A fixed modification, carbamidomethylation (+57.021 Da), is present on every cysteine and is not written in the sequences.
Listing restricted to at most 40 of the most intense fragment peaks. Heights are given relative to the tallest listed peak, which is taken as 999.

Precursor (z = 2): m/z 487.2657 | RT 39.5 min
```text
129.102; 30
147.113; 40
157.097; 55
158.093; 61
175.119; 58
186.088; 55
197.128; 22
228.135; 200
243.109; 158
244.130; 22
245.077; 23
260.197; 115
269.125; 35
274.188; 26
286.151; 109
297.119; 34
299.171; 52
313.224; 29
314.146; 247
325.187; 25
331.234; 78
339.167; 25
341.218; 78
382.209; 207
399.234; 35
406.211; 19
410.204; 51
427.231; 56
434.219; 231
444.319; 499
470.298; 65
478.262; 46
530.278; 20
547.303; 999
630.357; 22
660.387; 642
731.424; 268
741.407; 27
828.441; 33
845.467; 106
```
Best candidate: GANAIICVR (near certain)
Chemical formula: C40H72N14O12S
Theoretical neutral mass: 972.5175 Da
Error: -0.7 ppm
Matched intensity: 67%
Bonds covered: 7 of 8
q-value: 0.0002
Order not fixed by the main ion series: G1-A2
Labelled peaks:
158.093,y1-NH3
175.119,y1
186.088,internal AN
243.109,b3
274.188,y2
286.151,a4
297.119,b4-NH3
299.171,internal NAI
314.146,b4
399.234,a5
410.204,b5-NH3
427.231,b5
434.219,y3
478.262,p-H2O 2+
530.278,y4-NH3
547.303,y4
660.387,y5
731.424,y6
828.441,y7-NH3
845.467,y7

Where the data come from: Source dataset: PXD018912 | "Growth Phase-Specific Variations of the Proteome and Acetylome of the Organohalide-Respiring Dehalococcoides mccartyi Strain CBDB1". Derived from Dehalococcoides mccartyi CBDB1. Urea lysis with freeze/thaw and sonication, DTT/IAA, trypsin digestion, C18 desalting; acetyl-lysine peptides enriched with PTMScan antibody beads; nanoLC C18 100 min gradient, Orbitrap Fusion or Q Exactive HF, HCD data-dependent acquisition. Sample details: strain: CBDB1; material: cells; medium: carbonate-buffered synthetic medium with acetate, hydrogen and 1,2,3-trichlorobenzene. Proteolysis was carried out with trypsin.